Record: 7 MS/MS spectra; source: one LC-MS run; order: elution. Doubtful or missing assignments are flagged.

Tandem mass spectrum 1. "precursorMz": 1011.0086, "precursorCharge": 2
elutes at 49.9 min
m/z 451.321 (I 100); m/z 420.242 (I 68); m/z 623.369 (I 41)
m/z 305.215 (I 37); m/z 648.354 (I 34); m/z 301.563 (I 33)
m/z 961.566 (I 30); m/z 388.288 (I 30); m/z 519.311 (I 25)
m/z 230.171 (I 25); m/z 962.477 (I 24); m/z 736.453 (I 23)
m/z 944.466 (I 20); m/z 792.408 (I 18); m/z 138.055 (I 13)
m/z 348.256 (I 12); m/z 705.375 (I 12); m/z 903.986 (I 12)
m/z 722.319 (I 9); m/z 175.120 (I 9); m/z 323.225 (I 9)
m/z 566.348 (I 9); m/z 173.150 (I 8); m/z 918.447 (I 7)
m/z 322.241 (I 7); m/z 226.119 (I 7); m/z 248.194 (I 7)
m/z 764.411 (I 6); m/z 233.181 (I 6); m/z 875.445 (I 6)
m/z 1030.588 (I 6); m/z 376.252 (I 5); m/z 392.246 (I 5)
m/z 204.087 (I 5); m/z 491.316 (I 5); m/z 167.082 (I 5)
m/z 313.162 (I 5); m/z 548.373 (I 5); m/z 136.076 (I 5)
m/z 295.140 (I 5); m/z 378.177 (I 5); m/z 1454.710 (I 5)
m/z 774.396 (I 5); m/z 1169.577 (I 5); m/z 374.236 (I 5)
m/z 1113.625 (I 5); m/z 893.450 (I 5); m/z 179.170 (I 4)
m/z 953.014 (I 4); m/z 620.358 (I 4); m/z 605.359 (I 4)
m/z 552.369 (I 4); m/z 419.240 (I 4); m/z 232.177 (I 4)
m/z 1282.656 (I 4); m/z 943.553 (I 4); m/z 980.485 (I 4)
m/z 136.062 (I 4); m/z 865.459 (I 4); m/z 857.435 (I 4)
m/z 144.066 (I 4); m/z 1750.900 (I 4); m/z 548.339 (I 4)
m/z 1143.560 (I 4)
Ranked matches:
1. [TMTpro]-DVEGSTS[Phospho]PQIGDK[TMTpro]	confident
Elemental formula: C70[13C]14H140N17[15N]4O33P; Monoisotopic mass: 2020.0011 Da; Precursor error: +0.8 ppm; Share of listed intensity explained: 61%; Protein match: Cold shock domain-containing protein E1 (Csde1, Q91W50); Position in protein: 476-488; Order not shown by the fragments: P8-Q9
Peak identities:
451.321 y_1
420.242 b_1
623.369 y_3
305.215 cleaved tag
648.354 b_3
961.566 y_6
519.311 b_2
962.477 b_7-H3PO4
736.453 y_4
792.408 b_5
705.375 b_4
566.348 y_2
226.119 internal PQ
764.411 a_5
875.445 b_6-H2O
1030.588 y_7-H3PO4
392.246 a_1
491.316 a_2
774.396 b_5-H2O
893.450 b_6
620.358 a_3
605.359 y_3-H2O
943.553 y_6-H2O
865.459 a_6
548.339 y_2-H2O

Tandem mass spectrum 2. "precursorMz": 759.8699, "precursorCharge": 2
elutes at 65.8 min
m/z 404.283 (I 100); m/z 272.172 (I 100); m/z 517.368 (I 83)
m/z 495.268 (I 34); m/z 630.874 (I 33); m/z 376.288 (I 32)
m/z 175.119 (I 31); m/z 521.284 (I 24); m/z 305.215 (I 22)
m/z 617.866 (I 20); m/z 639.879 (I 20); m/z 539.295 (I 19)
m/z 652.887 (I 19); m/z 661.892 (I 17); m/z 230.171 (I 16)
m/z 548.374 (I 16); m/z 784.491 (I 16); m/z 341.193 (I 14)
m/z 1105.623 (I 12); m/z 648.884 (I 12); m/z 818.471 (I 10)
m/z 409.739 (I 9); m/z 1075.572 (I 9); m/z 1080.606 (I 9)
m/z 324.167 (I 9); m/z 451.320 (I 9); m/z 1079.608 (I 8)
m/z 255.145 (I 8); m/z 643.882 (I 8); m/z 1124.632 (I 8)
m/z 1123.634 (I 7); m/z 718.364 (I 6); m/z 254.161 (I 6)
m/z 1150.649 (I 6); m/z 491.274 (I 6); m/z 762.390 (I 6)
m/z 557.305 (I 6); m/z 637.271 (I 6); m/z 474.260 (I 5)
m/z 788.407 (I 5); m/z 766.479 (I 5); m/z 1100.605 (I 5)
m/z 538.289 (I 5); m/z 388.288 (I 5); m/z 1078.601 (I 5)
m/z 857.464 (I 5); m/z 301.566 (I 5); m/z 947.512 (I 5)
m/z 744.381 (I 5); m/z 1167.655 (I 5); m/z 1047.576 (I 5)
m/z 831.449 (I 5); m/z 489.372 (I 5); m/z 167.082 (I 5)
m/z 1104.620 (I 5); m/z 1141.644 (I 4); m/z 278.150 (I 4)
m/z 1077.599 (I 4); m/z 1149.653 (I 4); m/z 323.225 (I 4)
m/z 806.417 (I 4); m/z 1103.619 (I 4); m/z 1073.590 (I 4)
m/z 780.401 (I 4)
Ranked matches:
1. [TMTpro]-VLPTS[Phospho]PTS[Phospho]PR	probable
2. [TMTpro]-VLPT[Phospho]SPTS[Phospho]PR	unlikely
These differ only in where the modification sits.
Elemental formula: C54[13C]7H106N14[15N]2O24P2; Monoisotopic mass: 1517.7217 Da; Precursor error: +2.4 ppm; Share of listed intensity explained: 49%; Protein match: SH3 and multiple ankyrin repeat domains protein 1 (Shank1, D3YZU1); Position in protein: 1532-1541; Order not shown by the fragments: P3-S5, P6-S8
Peak identities, taking the likeliest candidate:
404.283 b_1
272.172 y_2
517.368 b_2
376.288 a_1
175.119 y_1
305.215 cleaved tag
539.295 y_5-H3PO4
784.491 b_5-H3PO4
341.193 y_3-H3PO4
255.145 y_2-NH3
254.161 y_2-H2O
637.271 y_5
489.372 a_2

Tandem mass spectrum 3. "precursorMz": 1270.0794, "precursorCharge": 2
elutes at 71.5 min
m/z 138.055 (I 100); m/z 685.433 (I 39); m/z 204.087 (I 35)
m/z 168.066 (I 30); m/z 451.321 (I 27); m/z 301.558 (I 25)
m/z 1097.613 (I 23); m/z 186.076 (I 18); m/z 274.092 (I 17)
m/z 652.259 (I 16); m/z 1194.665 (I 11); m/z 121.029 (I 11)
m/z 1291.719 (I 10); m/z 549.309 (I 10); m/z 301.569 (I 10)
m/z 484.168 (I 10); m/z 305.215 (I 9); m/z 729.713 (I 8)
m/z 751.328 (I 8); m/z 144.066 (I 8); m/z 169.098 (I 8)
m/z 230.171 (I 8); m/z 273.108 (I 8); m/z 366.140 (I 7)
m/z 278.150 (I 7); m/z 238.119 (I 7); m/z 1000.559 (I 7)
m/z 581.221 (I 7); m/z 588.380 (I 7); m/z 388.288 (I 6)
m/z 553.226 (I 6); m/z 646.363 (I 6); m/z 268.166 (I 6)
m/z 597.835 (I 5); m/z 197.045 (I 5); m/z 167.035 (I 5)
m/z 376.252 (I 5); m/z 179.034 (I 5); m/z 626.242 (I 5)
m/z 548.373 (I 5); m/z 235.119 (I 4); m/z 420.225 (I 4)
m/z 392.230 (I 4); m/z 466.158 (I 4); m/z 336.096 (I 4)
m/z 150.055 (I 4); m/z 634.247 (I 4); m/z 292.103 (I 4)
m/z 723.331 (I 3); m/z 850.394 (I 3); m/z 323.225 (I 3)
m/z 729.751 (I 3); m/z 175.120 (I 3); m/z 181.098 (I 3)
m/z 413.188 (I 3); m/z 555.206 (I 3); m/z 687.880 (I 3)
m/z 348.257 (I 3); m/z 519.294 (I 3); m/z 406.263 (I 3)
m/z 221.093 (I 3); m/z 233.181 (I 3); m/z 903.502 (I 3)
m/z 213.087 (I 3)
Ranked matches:
1. [Acetyl]-S[Phospho]SDTSPAVVTT[Phospho]PPPPSMPHK[TMTpro]	possible
2. [Acetyl]-SSDTS[Phospho]PAVVTT[Phospho]PPPPSMPHK[TMTpro]	unlikely
3. [Acetyl]-SS[Phospho]DTSPAVVTT[Phospho]PPPPSMPHK[TMTpro]	unlikely
4. [Acetyl]-SSDTSPAVVT[Phospho]T[Phospho]PPPPSMPHK[TMTpro]	unlikely
These differ only in where the modification sits.
Peak identities, taking the likeliest candidate:
685.433 y_3
451.321 y_1
1097.613 y_7
1194.665 y_8
1291.719 y_9
305.215 cleaved tag
1000.559 y_6
588.380 y_2
268.166 internal PAV
413.188 internal PPSM
687.880 y_10-H3PO4^2
903.502 y_5

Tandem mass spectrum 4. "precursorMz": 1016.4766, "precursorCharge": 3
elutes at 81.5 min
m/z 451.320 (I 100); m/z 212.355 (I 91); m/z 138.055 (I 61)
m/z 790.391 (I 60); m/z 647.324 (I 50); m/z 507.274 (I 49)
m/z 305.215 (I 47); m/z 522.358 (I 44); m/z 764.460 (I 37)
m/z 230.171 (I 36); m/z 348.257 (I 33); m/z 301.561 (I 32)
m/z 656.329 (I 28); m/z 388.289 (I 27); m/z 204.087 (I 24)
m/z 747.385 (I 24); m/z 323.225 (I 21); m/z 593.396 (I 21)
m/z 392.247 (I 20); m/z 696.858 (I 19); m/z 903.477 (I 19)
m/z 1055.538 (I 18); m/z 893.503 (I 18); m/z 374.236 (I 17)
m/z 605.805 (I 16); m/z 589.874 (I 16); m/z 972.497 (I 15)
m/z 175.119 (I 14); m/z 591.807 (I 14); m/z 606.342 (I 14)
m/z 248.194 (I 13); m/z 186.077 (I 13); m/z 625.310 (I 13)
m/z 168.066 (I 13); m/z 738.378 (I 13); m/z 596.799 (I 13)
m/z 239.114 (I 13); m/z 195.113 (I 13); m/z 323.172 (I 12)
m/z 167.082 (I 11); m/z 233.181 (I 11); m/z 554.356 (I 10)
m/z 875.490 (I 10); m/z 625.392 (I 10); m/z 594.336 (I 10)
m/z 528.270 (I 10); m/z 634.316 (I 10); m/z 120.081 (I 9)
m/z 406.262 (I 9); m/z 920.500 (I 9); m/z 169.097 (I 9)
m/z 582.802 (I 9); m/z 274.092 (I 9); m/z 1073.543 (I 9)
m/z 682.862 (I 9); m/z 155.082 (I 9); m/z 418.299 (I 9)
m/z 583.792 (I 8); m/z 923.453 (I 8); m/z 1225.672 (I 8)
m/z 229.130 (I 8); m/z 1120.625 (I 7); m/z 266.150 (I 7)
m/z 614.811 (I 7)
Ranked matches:
1. [TMTpro]-SDVS[Phospho]DISTHTVT[Phospho]YGNIEGNAAK[TMTpro]	unlikely
2. [TMTpro]-SDVS[Phospho]DISTHT[Phospho]VTYGNIEGNAAK[TMTpro]	unlikely
3. [TMTpro]-SDVS[Phospho]DISTHTVTY[Phospho]GNIEGNAAK[TMTpro]	unlikely
4. [TMTpro]-SDVS[Phospho]DIS[Phospho]THTVTYGNIEGNAAK[TMTpro]	unlikely
These differ only in where the modification sits.
Peak identities, taking the likeliest candidate:
451.320 y_1
790.391 b_5-H3PO4
507.274 b_2
305.215 cleaved tag
522.358 y_2
764.460 y_5
593.396 y_3
392.247 b_1
903.477 b_6-H3PO4
893.503 y_6
606.342 b_3
875.490 y_6-H2O
1120.625 y_8
614.811 b_9-H3PO4^2

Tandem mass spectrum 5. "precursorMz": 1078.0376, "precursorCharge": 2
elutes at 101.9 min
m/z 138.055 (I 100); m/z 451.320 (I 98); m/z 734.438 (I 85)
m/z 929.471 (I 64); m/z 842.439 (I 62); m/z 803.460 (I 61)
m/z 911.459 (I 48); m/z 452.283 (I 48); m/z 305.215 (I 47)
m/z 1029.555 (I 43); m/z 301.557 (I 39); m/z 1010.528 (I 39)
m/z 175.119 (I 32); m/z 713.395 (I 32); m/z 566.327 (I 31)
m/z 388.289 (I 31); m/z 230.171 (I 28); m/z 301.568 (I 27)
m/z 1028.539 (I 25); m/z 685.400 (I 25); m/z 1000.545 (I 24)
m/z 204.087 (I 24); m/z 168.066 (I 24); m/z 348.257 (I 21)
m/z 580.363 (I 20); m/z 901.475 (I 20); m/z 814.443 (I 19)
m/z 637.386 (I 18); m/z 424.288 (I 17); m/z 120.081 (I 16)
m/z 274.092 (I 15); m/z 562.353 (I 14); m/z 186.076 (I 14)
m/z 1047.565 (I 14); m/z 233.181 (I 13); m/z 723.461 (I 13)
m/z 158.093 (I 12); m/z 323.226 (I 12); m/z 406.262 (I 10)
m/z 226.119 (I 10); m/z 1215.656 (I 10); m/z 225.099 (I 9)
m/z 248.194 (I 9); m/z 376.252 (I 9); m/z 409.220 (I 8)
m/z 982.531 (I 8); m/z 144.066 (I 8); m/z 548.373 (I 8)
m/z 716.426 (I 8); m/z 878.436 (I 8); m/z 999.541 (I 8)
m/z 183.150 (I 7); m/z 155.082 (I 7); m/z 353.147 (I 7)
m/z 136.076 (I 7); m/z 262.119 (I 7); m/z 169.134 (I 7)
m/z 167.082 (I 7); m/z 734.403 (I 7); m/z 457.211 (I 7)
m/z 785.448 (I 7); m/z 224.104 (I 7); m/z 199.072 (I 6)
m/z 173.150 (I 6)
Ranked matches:
1. [TMTpro]-FNFESVPES[Phospho]PGEK[TMTpro]	confident
Elemental formula: C82[13C]14H146N17[15N]4O32P; Monoisotopic mass: 2154.0531 Da; Precursor error: +3.5 ppm; Share of listed intensity explained: 60%; Protein match: Trafficking protein particle complex subunit 9 (Trappc9, Q3U0M1); Position in protein: 945-957; Order not shown by the fragments: P7-S9
Peak identities:
451.320 y_1
734.438 y_4
929.471 b_5
842.439 b_4
803.460 y_5-H3PO4
911.459 b_5-H2O
452.283 b_1
305.215 cleaved tag
1029.555 y_7-H3PO4
1010.528 b_6-H2O
713.395 b_3
566.327 b_2
1028.539 b_6
685.400 a_3
1000.545 a_6
580.363 y_2
901.475 a_5
814.443 a_4
637.386 y_3
424.288 a_1
120.081 F immonium
562.353 y_2-H2O
1215.656 y_9-H3PO4
716.426 y_4-H2O
155.082 internal PG
262.119 internal NF

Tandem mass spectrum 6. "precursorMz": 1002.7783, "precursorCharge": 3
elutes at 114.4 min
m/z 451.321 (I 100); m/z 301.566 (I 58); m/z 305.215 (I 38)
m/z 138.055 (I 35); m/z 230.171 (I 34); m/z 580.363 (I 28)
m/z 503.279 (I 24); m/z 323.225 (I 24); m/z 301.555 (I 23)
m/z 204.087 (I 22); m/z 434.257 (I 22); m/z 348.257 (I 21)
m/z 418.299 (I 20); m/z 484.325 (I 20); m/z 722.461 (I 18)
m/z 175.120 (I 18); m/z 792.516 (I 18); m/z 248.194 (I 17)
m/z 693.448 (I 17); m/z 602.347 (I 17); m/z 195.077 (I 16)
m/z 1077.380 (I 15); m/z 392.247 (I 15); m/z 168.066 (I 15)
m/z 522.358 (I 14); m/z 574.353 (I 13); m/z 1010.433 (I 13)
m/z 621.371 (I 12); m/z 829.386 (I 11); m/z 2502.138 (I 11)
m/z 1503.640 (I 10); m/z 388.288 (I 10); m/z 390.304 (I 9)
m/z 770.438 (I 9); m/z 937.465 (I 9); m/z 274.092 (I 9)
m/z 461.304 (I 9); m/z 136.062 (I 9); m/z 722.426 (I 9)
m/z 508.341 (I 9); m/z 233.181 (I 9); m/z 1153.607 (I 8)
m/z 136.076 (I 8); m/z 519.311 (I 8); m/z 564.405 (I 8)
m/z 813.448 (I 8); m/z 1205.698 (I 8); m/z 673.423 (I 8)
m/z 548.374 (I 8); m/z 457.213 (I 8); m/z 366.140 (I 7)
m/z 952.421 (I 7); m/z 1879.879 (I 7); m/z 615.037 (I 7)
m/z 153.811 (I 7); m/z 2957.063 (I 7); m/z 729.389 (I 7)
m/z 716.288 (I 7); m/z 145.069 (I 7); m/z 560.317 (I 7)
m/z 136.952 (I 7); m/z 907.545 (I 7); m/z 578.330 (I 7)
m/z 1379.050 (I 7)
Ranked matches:
1. [TMTpro]-ES[Phospho]VVS[Phospho]GDDRAEEDMDDVLEK[TMTpro]	probable
Elemental formula: C105[13C]14H196N26[15N]4O53P2S; Monoisotopic mass: 3005.3111 Da; Precursor error: +0.7 ppm; Share of listed intensity explained: 29%; Protein match: Microtubule-associated protein 1B (Map1b, P14873); Position in protein: 988-1007; Order not shown by the fragments: S2-D13, M14-D15
Peak identities:
451.321 y_1
305.215 cleaved tag
580.363 y_2
503.279 b_2-H3PO4
434.257 b_1
792.516 y_4
693.448 y_3
602.347 b_3-H3PO4
1153.607 y_7
366.140 internal S[Phospho]VV
907.545 y_5

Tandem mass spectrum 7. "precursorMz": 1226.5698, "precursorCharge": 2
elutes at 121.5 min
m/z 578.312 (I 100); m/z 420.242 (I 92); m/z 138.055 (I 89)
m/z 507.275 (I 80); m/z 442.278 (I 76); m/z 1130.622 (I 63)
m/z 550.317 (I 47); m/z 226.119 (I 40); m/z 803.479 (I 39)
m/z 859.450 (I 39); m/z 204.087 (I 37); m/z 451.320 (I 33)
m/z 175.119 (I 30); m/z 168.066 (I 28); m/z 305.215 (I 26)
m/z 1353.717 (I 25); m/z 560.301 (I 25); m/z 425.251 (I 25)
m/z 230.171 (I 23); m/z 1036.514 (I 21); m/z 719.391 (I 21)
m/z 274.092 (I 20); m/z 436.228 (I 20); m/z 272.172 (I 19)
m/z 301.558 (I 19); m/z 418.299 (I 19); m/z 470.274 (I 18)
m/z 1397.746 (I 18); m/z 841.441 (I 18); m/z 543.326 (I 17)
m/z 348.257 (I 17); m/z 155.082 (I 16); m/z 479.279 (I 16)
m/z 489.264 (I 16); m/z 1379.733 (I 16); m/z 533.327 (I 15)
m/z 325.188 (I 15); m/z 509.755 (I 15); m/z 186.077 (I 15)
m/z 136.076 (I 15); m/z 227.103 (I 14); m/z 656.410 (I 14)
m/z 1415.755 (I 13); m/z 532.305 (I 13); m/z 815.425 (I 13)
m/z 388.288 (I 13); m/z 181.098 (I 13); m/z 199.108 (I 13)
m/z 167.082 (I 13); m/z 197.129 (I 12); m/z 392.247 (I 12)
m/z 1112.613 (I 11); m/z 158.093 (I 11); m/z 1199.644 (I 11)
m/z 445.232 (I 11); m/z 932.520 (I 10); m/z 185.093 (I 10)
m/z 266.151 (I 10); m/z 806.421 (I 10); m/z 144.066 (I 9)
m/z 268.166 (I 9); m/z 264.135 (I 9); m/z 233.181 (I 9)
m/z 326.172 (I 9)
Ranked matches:
1. [TMTpro]-DSAPTT[Phospho]PTS[Phospho]PTEFLTPGLR	likely
2. [TMTpro]-DSAPT[Phospho]TPTS[Phospho]PTEFLTPGLR	unlikely
These differ only in where the modification sits.
Protein match: Sacsin (Sacs, Q9JLC8); Position in protein: 4258-4276
Peak identities, taking the likeliest candidate:
578.312 b_3
420.242 b_1
507.275 b_2
442.278 y_4
1130.622 y_10
550.317 a_3
803.479 y_7
859.450 b_6-H3PO4
175.119 y_1
305.215 cleaved tag
560.301 b_3-H2O
425.251 y_4-NH3
1397.746 y_13-H3PO4
543.326 y_5
155.082 internal PG
479.279 a_2
489.264 b_2-H2O
656.410 y_6
181.098 internal PT-H2O
199.108 internal PT
392.247 a_1
1112.613 y_10-H2O
158.093 y_1-NH3
1199.644 y_11-H3PO4
932.520 y_8
268.166 internal PGL

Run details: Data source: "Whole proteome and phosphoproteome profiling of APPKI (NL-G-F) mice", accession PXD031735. organism=Mus musculus. Sample conditions: material: brain. Digestion was done with trypsin. Fragmentation: HCD; instrument: Q Exactive HF.